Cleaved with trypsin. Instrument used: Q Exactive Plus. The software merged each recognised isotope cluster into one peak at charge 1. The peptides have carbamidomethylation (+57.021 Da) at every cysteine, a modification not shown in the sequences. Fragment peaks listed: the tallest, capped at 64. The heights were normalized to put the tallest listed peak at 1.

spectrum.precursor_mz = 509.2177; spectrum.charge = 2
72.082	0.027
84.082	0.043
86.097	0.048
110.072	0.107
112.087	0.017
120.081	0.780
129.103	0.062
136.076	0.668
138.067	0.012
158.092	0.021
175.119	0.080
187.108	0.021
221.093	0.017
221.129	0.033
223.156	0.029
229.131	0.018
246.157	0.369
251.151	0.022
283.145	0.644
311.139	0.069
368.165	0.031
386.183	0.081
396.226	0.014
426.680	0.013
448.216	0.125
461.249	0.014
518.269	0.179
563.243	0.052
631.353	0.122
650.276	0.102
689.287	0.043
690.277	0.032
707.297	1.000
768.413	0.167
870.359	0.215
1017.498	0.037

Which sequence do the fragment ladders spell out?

The precursor ion at m/z 509.2177 carries charge 2+, so its neutral mass is 1016.421 Da.

y fragments, read from the C-terminus, starting with one water and one proton (19.018):
y1 175.119: +156.101 = R
y2 246.157: +71.038 = A
y4 448.216: +202.059 = a gap that fits A + M, or D + S (order open)
y5 563.243: +115.027 = D
y6 650.276: +87.033 = S
y7 707.297: +57.021 = G
y8 870.359: +163.062 = Y
Difference between MH+ and the last y ion: 147.07 = F

b fragments, read from the N-terminus, starting with one proton (1.007):
b2 311.139: +310.132 = a gap that fits F + Y (order open)
b3 368.165: +57.026 = G

The steps fix FYGSD<gap 202.059>AR, where a mass stands for residues that they leave open.

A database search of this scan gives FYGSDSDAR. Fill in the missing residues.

Gap 202.059 -> SD (202.059)
Its calculated mass is 1016.420 Da, and the precursor gives 1016.421.

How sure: almost certain
Peak labels: 112.087 R-NH3 immonium | 120.081 F immonium | 136.076 Y immonium | 158.092 y1-NH3 | 175.119 y1 | 221.093 internal YG | 229.131 y2-NH3 | 246.157 y2 | 283.145 a2 | 311.139 b2 | 368.165 b3 | 426.680 y8-H2O++ | 448.216 y4 | 563.243 y5 | 650.276 y6 | 689.287 y7-H2O | 690.277 y7-NH3 | 707.297 y7 | 870.359 y8